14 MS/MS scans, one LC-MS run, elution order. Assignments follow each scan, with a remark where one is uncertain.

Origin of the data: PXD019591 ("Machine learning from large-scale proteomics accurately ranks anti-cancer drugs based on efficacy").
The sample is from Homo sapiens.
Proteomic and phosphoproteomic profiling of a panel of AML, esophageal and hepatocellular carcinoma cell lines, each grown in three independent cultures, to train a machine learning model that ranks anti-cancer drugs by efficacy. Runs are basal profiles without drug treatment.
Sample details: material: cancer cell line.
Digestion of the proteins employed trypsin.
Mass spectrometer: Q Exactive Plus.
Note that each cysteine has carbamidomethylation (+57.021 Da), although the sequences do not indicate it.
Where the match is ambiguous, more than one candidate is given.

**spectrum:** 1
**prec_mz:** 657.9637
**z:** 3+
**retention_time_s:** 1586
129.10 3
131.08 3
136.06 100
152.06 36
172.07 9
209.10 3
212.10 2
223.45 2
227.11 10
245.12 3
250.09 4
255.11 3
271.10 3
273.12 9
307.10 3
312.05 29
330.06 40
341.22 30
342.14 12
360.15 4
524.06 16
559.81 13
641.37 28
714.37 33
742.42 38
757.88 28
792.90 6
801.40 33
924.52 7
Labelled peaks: y3 at 341.22; y6 at 641.37; y7 at 742.42; b3 at 172.07; b4 at 273.12; b5 at 360.15; y1-18 at 129.10; y9-98 at 924.52; y15-98^2+ at 714.37; y16-98^2+ at 757.88; y17-98^2+ at 801.40; b4-18 at 255.11; b5-18 at 342.14; a4 at 245.12
Best hit: GGGTSSGGSSTNS(+79.97)LTGSRPPK [40%]; GGGTSSGGSS(+79.97)TNSLTGSRPPK [20%]; GGGTSSGGS(+79.97)STNSLTGSRPPK [15%]; GGGTSSGGSST(+79.97)NSLTGSRPPK [10%]; none of these [15%]

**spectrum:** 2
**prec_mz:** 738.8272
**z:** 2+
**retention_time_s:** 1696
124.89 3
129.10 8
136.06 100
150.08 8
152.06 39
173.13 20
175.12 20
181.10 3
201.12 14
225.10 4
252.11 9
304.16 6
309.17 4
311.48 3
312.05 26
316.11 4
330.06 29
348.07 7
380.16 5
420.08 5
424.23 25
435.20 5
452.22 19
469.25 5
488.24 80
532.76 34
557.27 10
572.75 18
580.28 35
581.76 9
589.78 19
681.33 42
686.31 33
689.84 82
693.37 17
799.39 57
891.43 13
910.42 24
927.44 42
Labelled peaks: y1 at 175.12; y2 at 304.16; y4 at 488.24; b2 at 201.12; b4 at 452.22; b5 at 580.28; b6 at 693.37; y5-98 at 557.27; y6-98 at 686.31; y7-98 at 799.39; y8-98 at 927.44; y9-98^2+ at 532.76; y10-98^2+ at 589.78; b4-17 at 435.20; b8-98 at 891.43; a2 at 173.13; a4 at 424.23; precursor-98^2+ at 689.84; int(NH) at 252.11; int(NHQ) at 380.16
Best hit: SINHQIES(+79.97)PSER [99%]
Mods: phosphorylation on S8

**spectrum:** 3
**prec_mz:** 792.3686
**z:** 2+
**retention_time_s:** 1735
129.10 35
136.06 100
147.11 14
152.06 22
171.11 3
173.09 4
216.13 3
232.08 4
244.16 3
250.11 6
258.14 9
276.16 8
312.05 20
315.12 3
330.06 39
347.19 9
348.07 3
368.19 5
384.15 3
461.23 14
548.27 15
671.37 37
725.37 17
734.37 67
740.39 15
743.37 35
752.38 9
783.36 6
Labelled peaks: y1 at 147.11; y2 at 276.16; y3 at 347.19; y6 at 671.37; b2 at 216.13; b5 at 461.23; b6 at 548.27; y1-18 at 129.10; y2-18 at 258.14; y7-98 at 740.39; precursor-98^2+ at 743.37; precursor-18^2+ at 783.36
Best hit: KSSTGSPTS(+79.97)PLNAEK [95%]
Mods: phosphorylation on S9

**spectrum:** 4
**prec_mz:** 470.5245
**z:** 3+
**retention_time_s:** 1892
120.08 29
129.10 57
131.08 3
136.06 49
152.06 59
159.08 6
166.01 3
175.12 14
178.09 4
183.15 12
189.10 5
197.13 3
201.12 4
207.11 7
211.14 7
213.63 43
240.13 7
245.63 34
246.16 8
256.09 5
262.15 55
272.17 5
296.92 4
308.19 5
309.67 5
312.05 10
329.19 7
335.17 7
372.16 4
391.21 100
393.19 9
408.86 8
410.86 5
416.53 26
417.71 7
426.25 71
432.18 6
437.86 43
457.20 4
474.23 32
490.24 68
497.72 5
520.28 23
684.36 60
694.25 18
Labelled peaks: y1 at 175.12; y2 at 246.16; y3 at 393.19; y4 at 490.24; y4^2+ at 245.63; y5^2+ at 309.67; y7^2+ at 417.71; y8^2+ at 497.72; y3-64 at 329.19; y4-64 at 426.25; y4-64^2+ at 213.63; b6-98 at 694.25; precursor-98^3+ at 437.86; imm F at 120.08
Best hit: S(+79.97)FTCSEKPM(+15.99)AR [80%]; SFT(+79.97)CSEKPM(+15.99)AR [15%]

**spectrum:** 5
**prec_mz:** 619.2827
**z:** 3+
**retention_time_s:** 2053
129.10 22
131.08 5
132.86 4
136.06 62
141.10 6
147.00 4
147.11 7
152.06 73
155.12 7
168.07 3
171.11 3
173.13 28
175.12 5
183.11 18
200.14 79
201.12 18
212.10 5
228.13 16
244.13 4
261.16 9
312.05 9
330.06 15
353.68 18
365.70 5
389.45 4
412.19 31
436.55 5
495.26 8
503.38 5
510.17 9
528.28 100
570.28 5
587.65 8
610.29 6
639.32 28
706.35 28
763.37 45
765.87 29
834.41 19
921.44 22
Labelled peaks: y1 at 147.11; y2 at 261.16; y2^2+ at 131.08; y4 at 495.26; y6 at 706.35; y6^2+ at 353.68; y7 at 763.37; y8 at 834.41; y9 at 921.44; b2 at 228.13; y1-18 at 129.10; y2-17 at 244.13; y15-98^2+ at 765.87; b6-98 at 639.32; a2 at 200.14; int(IG) at 171.11; int(PN) at 212.10; int(GRDT(+79.97)) at 510.17
Best hit: NIGRDT(+79.97)PTSAGPNSFNK [98%]
Mods: phosphorylation on T6

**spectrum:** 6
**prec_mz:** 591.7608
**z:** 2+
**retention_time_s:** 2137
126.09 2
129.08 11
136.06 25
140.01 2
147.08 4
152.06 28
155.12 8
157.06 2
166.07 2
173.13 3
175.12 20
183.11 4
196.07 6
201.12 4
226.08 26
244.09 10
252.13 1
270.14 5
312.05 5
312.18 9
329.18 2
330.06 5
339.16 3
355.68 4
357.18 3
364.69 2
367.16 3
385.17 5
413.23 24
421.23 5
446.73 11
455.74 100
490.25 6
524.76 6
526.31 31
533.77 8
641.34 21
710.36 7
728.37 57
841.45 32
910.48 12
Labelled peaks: y1 at 175.12; y2 at 312.18; y3 at 413.23; y4 at 526.31; y5 at 641.34; y6 at 728.37; y6^2+ at 364.69; y7 at 841.45; y7^2+ at 421.23; y6-18 at 710.36; y6-18^2+ at 355.68; y8-98 at 910.48; y8-98^2+ at 455.74; b2-18 at 157.06; b3-98 at 244.09; b4-98 at 357.18; a2 at 147.08; int(LS-28) at 173.13; int(LS-18) at 183.11; int(LS) at 201.12
Best hit: SSS(+79.97)LSDLTHR [90%]; SS(+79.97)SLSDLTHR [5%]
Mods: phosphorylation on S3

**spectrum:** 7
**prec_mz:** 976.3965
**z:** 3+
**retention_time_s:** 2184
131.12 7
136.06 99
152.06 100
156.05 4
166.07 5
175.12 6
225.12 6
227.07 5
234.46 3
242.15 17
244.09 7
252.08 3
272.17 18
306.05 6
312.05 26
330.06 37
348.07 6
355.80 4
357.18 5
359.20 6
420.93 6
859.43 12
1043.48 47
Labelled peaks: none
Best hit: not identified

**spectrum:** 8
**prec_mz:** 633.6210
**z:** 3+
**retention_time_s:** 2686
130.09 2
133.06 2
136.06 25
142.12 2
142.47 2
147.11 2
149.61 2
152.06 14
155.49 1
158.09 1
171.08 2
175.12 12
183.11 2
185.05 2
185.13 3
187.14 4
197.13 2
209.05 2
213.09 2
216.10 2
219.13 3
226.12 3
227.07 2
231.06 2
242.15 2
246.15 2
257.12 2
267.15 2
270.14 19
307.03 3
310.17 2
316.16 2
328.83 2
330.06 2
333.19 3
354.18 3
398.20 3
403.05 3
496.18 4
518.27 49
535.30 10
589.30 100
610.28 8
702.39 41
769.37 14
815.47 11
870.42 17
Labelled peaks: y1 at 175.12; y2 at 246.15; y3 at 333.19; y5 at 518.27; y6 at 589.30; y7 at 702.39; y8 at 815.47; b4 at 496.18; y1-17 at 158.09; b2-98 at 171.08; b3-98 at 270.14; b4-98 at 398.20; int(IA) at 185.13; int(QS) at 216.10; int(DD) at 231.06; int(QL) at 242.15; int(AGQ) at 257.12
Best hit: TS(+79.97)VQTEDDQLIAGQSAR [75%]; T(+79.97)SVQTEDDQLIAGQSAR [25%]

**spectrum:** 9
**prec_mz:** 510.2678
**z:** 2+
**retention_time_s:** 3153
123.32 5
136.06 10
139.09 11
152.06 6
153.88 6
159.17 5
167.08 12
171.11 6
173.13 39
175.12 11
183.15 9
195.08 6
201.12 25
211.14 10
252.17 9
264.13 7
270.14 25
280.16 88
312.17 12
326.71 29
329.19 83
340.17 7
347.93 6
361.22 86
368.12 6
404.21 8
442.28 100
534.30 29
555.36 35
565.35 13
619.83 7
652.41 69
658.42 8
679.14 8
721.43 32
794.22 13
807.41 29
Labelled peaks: y1 at 175.12; y3 at 329.19; y4 at 442.28; y5 at 555.36; y6 at 652.41; y6^2+ at 326.71; b2 at 201.12; b3 at 368.12; y3-17 at 312.17; y7-98 at 721.43; y7-98^2+ at 361.22; b3-98 at 270.14; a2 at 173.13; int(PI-28) at 183.15; int(PI) at 211.14
Best hit: SLS(+79.97)PILPGR [99%]
Mods: phosphorylation on S3

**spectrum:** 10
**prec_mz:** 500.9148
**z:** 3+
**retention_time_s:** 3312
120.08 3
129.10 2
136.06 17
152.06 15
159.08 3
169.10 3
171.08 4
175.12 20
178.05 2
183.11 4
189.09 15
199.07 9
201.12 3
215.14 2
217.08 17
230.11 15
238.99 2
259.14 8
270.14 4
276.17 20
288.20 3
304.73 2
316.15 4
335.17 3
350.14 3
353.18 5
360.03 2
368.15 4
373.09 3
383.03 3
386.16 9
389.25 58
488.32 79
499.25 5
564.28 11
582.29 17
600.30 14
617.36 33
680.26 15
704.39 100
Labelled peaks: y1 at 175.12; y2 at 276.17; y3 at 389.25; y4 at 488.32; y5 at 617.36; y6 at 704.39; b2 at 230.11; y2-17 at 259.14; b4-98 at 386.16; b5-98 at 499.25; b6-98 at 600.30; b6-18 at 680.26; int(TV-18) at 183.11; int(SE-28) at 189.09; int(SE-18) at 199.07; int(TV) at 201.12; int(LT) at 215.14; int(SE) at 217.08; int(VSE) at 316.15
Best hit: TQSS(+79.97)LTVSEVLTR [55%]; TQS(+79.97)SLTVSEVLTR [45%]

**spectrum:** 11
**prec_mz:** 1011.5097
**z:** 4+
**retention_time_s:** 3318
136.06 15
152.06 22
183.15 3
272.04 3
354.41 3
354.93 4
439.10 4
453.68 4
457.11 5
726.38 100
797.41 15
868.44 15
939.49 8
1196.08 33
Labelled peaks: y6 at 726.38; y7 at 797.41; y8 at 868.44; y9 at 939.49; b22^2+ at 1196.08
Best hit: S(+79.97)PHPAIQPLQAPQPAVHVQGQEPLTASMLAAAPPQEQK [55%]; none of these [45%]

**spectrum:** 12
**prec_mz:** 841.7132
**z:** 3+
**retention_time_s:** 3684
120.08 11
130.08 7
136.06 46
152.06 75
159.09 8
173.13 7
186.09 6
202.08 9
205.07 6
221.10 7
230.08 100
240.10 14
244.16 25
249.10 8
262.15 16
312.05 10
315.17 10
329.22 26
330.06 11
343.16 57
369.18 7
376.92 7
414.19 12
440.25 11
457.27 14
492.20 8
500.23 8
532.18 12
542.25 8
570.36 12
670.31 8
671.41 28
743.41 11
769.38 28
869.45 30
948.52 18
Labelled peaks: y6 at 769.38; b2 at 230.08; b3 at 343.16; b4 at 414.19; b6 at 670.31; y1-17 at 130.08; y3-98 at 329.22; y4-98 at 457.27; y5-98 at 570.36; y6-98 at 671.41; y8-98 at 948.52; a2 at 202.08; a3 at 315.17; int(AN) at 186.09; imm F at 120.08
Best hit: DNLAQQSFNMEQANYTIQS(+79.97)LK [99%]
Mods: phosphorylation on S19

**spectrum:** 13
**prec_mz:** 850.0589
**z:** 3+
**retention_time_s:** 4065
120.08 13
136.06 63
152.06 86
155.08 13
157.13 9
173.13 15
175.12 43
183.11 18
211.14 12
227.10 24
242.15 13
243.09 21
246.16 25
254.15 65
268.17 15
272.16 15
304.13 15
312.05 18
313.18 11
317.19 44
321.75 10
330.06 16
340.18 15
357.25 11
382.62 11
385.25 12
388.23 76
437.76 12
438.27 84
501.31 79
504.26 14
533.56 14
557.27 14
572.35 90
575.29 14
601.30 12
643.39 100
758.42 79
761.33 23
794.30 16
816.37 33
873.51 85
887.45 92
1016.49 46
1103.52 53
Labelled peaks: y1 at 175.12; y2 at 246.16; y3 at 317.19; y4 at 388.23; y5 at 501.31; y6 at 572.35; y7 at 643.39; y8 at 758.42; y9 at 887.45; y10 at 1016.49; y11 at 1103.52; b3 at 272.16; b4 at 385.25; y15-98^2+ at 761.33; b2-18 at 183.11; b3-18 at 254.15; a2 at 173.13; a4 at 357.25; int(LQ) at 242.15; int(TMA) at 304.13; int(ALQ) at 313.18
Best hit: LSAITMALQYGS(+79.97)ESEEDAALAAAR [75%]; LSAIT(+79.97)MALQYGSESEEDAALAAAR [10%]; LSAITMALQY(+79.97)GSESEEDAALAAAR [5%]

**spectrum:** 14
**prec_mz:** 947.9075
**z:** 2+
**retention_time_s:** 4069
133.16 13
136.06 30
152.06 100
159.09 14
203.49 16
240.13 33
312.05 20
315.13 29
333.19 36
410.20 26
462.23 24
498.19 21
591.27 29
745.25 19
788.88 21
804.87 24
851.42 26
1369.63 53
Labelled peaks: y2 at 333.19; y3 at 462.23; y4 at 591.27; y6 at 851.42; y12 at 1369.63; y15-98^2+ at 804.87; b4-98 at 315.13; imm W at 159.09
Best hit: TSS(+79.97)GLGGSTTDFLEEWK [50%]; TS(+79.97)SGLGGSTTDFLEEWK [30%]; T(+79.97)SSGLGGSTTDFLEEWK [5%]